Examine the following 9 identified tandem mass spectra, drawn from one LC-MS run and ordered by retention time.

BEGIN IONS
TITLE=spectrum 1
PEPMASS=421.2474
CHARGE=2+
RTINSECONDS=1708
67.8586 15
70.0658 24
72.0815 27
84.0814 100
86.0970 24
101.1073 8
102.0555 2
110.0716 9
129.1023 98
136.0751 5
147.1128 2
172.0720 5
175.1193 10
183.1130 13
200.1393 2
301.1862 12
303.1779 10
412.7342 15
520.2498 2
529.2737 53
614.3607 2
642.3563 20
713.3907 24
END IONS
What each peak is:
m/z 175.1193: y1 +R
m/z 303.1779: y2 +Q
m/z 529.2737: y4 +PE
m/z 642.3563: y5 +L
m/z 713.3907: y6 +A
m/z 200.1393: b2 +KA
m/z 183.1130: b2-17
m/z 101.1073: a1
m/z 412.7342: parent-17^2
m/z 70.0658: imm. P
m/z 84.0814: imm. K-17
m/z 86.0970: imm. L/I
m/z 102.0555: imm. E
Sequence: KALPEQR
Conf.: near certain
Error: -1.8 ppm; Cleavages seen: 5 of 6; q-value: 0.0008; Precursor neutral mass: 840.480 Da

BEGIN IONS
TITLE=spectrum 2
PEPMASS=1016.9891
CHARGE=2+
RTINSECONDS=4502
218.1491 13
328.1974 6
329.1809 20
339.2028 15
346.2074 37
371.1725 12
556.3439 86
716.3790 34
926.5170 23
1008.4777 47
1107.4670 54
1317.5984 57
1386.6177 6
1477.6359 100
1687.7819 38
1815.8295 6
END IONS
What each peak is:
m/z 218.1491: y2 +AK
m/z 346.2074: y3 +Q
m/z 556.3439: y5 +PI
m/z 716.3790: y6 +C[Carbamidomethyl]
m/z 926.5170: y8 +PI
m/z 1107.4670: b10
m/z 1317.5984: b12 +PI
m/z 1477.6359: b13 +C[Carbamidomethyl]
m/z 1687.7819: b15 +PI
m/z 1815.8295: b16 +Q
m/z 328.1974: y3-18
m/z 329.1809: y3-17
m/z 1008.4777: parent-17^2
m/z 339.2028: int PIQ
m/z 371.1725: int PIC[Carbamidomethyl]
Sequence: RVC[Carbamidomethyl]AGNTSC[Carbamidomethyl]TPIC[Carbamidomethyl]PIQAK
Conf.: very likely
Error: -0.8 ppm; Cleavages seen: 5 of 17; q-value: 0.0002; Precursor neutral mass: 2031.964 Da

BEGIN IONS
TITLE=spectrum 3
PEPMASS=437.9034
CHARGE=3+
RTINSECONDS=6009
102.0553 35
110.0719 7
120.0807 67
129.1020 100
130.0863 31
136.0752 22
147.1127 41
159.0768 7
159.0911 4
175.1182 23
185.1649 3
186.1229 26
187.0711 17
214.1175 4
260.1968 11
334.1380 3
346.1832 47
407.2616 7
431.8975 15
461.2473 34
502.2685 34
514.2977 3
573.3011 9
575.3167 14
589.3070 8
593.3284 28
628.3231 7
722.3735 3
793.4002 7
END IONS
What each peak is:
m/z 147.1127: y1 +K
m/z 260.1968: y2 +L
m/z 407.2616: y3 +F
m/z 593.3284: y5 +GE
m/z 722.3735: y6 +E
m/z 793.4002: y7 +A
m/z 129.1020: y1-18
m/z 130.0863: y1-17
m/z 575.3167: y5-18
m/z 502.2685: b4-17
m/z 573.3011: b5-17
m/z 431.8975: parent-18^3
m/z 159.0768: int EG-28
m/z 187.0711: int EG
m/z 334.1380: int GEF
m/z 102.0553: imm. E
m/z 120.0807: imm. F
m/z 136.0752: imm. Y
Sequence: QYKVAEGEFLK
Conf.: near certain
Error: +1.0 ppm; Cleavages seen: 6 of 10; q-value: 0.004; Precursor neutral mass: 1310.688 Da

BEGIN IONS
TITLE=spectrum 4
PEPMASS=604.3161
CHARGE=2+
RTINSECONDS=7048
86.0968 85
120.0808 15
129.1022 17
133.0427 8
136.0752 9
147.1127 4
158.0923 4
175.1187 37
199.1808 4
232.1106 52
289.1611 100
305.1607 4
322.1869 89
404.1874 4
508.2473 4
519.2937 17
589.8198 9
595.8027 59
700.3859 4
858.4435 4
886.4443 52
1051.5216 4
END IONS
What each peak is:
m/z 175.1187: y1 +R
m/z 322.1869: y2 +F
m/z 508.2473: y4 +GE
m/z 1051.5216: y9
m/z 700.3859: b6
m/z 886.4443: b8 +GE
m/z 158.0923: y1-17
m/z 305.1607: y2-17
m/z 858.4435: a8
m/z 595.8027: parent-17^2
m/z 86.0968: imm. L/I
m/z 120.0808: imm. F
Sequence: RGLLMEGEFR
Conf.: very likely
Error: -0.2 ppm; Cleavages seen: 4 of 9; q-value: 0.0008; Precursor neutral mass: 1206.618 Da

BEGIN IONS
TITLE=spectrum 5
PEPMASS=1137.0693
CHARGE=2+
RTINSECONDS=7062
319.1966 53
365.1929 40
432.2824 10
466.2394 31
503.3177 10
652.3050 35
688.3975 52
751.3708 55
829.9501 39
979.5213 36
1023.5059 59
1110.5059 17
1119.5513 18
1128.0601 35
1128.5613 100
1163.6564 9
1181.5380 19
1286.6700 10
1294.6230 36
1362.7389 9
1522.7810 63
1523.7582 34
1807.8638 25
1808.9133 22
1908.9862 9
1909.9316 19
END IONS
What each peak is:
m/z 319.1966: y3 +TAK
m/z 432.2824: y4 +L
m/z 503.3177: y5 +A
m/z 688.3975: y7 +GQ
m/z 979.5213: y9 +YQ
m/z 1163.6564: y11 +AL
m/z 1362.7389: y13 +AQ
m/z 1522.7810: y14 +C[Carbamidomethyl]
m/z 1023.5059: y19^2
m/z 365.1929: b3 +INH
m/z 466.2394: b4 +T
m/z 652.3050: b6 +GE
m/z 751.3708: b7 +V
m/z 1110.5059: b10 +C[Carbamidomethyl]AQ
m/z 1181.5380: b11 +A
m/z 1294.6230: b12 +L
m/z 1128.0601: parent-18^2
m/z 1128.5613: parent-17^2
Sequence: INHTGEVC[Carbamidomethyl]AQALYQGQALTAK
Conf.: near certain
Error: -1.3 ppm; Cleavages seen: 13 of 20; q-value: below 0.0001; Precursor neutral mass: 2272.124 Da

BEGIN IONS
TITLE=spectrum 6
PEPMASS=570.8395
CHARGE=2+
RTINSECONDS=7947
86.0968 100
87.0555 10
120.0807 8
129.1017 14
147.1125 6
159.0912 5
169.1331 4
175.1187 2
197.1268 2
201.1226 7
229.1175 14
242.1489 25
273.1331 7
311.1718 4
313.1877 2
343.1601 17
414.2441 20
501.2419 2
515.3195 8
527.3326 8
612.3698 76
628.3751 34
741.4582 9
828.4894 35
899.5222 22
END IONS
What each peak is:
m/z 175.1187: y1 +R
m/z 414.2441: y4 +PAA
m/z 527.3326: y5 +L
m/z 628.3751: y6 +T
m/z 741.4582: y7 +L
m/z 828.4894: y8 +S
m/z 899.5222: y9 +A
m/z 242.1489: b3 +GAI
m/z 313.1877: b4 +A
m/z 201.1226: int SL
m/z 86.0968: imm. L/I
Sequence: GAIASLTLPAAR
Conf.: near certain
Error: -1.6 ppm; Cleavages seen: 7 of 11; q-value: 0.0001; Precursor neutral mass: 1139.664 Da

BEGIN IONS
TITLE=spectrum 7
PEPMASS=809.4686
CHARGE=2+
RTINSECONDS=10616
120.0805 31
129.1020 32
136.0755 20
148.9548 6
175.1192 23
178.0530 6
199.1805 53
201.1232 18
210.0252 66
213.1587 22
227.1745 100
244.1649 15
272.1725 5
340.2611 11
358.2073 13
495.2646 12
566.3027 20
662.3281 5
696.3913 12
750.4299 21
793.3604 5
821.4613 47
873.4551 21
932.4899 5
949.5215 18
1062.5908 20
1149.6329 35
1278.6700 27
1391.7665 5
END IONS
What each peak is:
m/z 244.1649: y2 +PK
m/z 358.2073: y3 +N
m/z 495.2646: y4 +H
m/z 566.3027: y5 +A
m/z 750.4299: y7 +AL
m/z 821.4613: y8 +A
m/z 949.5215: y9 +Q
m/z 1062.5908: y10 +L
m/z 1149.6329: y11 +S
m/z 1278.6700: y12 +E
m/z 1391.7665: y13 +L
m/z 696.3913: y13^2
m/z 227.1745: b2 +IL
m/z 340.2611: b3 +L
m/z 129.1020: y1-18
m/z 932.4899: y9-17
m/z 199.1805: a2
m/z 201.1232: int SL
Sequence: ILLESLQAALAHNPK
Conf.: near certain
Error: -1.4 ppm; Cleavages seen: 11 of 14; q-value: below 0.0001; Precursor neutral mass: 1616.923 Da

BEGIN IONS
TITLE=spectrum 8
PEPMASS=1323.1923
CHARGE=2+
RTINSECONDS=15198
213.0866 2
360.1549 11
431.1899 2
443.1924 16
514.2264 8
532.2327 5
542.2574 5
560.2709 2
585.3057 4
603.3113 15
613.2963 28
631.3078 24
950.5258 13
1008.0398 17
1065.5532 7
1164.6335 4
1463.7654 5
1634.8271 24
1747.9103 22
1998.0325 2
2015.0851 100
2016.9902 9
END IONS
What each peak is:
m/z 950.5258: y9
m/z 1065.5532: y10 +D
m/z 1164.6335: y11 +V
m/z 1463.7654: y14 +GEI
m/z 1634.8271: y16 +GN
m/z 1747.9103: y17 +L
m/z 2015.0851: y20 +PAV
m/z 1008.0398: y20^2
m/z 431.1899: b4
m/z 532.2327: b5 +T
m/z 631.3078: b6 +V
m/z 1998.0325: y20-17
m/z 514.2264: b5-18
m/z 613.2963: b6-18
m/z 603.3113: a6
m/z 213.0866: int PD
m/z 360.1549: int PDF
m/z 560.2709: int PDFTV
Sequence: APDFTVPAVLGNGEIVDSFNLASAIK
Conf.: very likely
Error: -1.8 ppm; Cleavages seen: 9 of 25; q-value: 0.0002; Precursor neutral mass: 2644.370 Da

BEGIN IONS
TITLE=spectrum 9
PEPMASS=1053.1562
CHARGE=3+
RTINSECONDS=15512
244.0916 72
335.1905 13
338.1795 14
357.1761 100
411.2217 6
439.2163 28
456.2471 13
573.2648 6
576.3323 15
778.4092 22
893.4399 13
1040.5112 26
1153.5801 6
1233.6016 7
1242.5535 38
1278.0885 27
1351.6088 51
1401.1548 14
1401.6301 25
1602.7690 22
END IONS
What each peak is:
m/z 335.1905: y3 +STK
m/z 576.3323: y6 +GAL
m/z 778.4092: y8 +AM
m/z 893.4399: y9 +D
m/z 1040.5112: y10 +F
m/z 1153.5801: y11 +L
m/z 1602.7690: y15
m/z 1242.5535: y23^2
m/z 1278.0885: y24^2 +A
m/z 1351.6088: y25^2 +F
m/z 1401.1548: y26^2 +V
m/z 244.0916: b2 +QD
m/z 357.1761: b3 +I
m/z 456.2471: b4 +V
m/z 439.2163: b4-17
Sequence: QDIVFAGGGEEEHWSQSFLFDAMGALSTK
Conf.: very likely
Error: -1.0 ppm; Cleavages seen: 12 of 28; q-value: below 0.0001; Precursor neutral mass: 3156.447 Da

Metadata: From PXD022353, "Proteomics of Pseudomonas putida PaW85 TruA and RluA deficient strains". The biological material was derived from Pseudomonas putida KT2440. Experimental condition: strain: PaW85 (KT2440 isogenic); material: whole cells; genotype: wild type; medium: M9 glucose + casamino acids; time: mid-log phase. Digestion protease: trypsin. The mass spectrometer used for acquisition was LTQ Orbitrap XL.